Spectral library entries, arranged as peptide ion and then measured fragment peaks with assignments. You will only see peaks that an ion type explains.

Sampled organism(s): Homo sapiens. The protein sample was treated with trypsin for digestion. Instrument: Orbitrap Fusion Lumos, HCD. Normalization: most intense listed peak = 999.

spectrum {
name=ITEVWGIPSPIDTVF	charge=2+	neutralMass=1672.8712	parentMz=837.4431
# m/z (Th),Intensity,Ion
120.081,312,immonium F
159.091,232,immonium W
183.149,217,internal IP-CO
185.092,116,internal PS
197.128,190,b2-H2O
201.123,136,internal TV
211.144,142,internal IP
215.139,153,b2
231.097,136,internal TE
265.154,332,y2
298.139,287,internal DTV-H2O
316.150,148,internal DTV
326.171,539,b3-H2O
330.165,207,internal TEV
344.181,281,b3
357.192,177,internal WGI
395.229,458,internal IPSP
415.253,132,a4
427.217,218,internal PIDT
443.250,221,b4
481.227,127,y4
510.255,267,internal PSPID
526.287,137,internal PIDTV
601.334,125,a5
611.303,306,internal PSPIDT
629.329,103,b5
658.354,162,a6
668.340,215,b6-H2O
686.350,506,b6
691.366,764,y6
771.440,131,a7
781.424,150,b7-H2O
799.434,393,b7
857.439,130,y8-H2O
875.451,999,y8
}
Assignment confidence: almost certain